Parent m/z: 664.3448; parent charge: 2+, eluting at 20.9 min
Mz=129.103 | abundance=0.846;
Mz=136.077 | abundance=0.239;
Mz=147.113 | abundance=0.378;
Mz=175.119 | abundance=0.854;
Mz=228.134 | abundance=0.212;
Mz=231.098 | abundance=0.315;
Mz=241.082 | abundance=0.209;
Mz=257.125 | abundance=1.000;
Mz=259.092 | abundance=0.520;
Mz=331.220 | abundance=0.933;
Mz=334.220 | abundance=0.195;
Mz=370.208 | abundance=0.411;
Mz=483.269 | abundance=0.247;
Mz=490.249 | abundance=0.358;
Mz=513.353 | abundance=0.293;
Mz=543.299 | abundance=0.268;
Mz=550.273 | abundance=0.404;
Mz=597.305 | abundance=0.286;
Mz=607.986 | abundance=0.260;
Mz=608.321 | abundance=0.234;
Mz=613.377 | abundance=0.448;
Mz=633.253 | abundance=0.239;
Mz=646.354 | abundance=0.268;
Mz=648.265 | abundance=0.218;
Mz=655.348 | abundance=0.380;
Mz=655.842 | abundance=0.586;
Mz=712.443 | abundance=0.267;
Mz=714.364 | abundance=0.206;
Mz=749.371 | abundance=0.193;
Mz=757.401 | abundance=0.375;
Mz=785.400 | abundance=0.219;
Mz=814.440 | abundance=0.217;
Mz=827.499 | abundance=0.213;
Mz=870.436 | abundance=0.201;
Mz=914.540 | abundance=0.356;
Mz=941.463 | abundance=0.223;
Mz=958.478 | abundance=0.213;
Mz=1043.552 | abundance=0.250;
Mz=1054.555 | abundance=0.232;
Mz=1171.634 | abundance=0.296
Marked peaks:
175.119 y1 +R
331.220 y2 +R
543.299 y4 +PD
958.478 y8
257.125 b2 +(cam)-AQ
370.208 b3 +I
714.364 b6 +AC(cam)L
785.400 b7 +A
597.305 y5-NH3
870.436 y7-NH3
941.463 y8-NH3
1054.555 y9-NH3
757.401 a7
655.348 p-H2O++
655.842 p-NH3++
Likeliest peptide: (cam)-AQIAC(cam)LAPDRR (0.70); else something else (0.30)
Neutral mass: 1326.675 Da

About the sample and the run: Protease for the digest: trypsin. Spectra were recorded on LTQ Orbitrap Elite using HCD fragmentation.